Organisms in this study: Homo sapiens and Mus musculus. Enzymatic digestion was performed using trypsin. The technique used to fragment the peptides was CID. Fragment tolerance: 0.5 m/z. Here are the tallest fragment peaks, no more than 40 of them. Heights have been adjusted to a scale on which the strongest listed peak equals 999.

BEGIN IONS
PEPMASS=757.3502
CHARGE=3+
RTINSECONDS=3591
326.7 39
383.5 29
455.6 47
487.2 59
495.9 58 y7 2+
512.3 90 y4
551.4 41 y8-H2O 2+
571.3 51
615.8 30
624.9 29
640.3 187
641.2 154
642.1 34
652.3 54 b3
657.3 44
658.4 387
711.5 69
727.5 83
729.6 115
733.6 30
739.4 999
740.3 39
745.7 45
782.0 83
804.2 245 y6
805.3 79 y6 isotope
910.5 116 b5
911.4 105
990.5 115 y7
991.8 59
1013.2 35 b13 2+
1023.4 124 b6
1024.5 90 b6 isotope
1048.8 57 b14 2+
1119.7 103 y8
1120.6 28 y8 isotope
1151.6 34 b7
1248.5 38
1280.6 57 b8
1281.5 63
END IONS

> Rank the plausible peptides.
[TMT6plex]-MYQEEIQEWYEEHAR
Assignment confidence: very strong
Alternative assignments: n/a

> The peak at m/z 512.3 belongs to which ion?
m/z 512.3 is identified as y4, representing the last 4 residues (EHAR), charge 1+.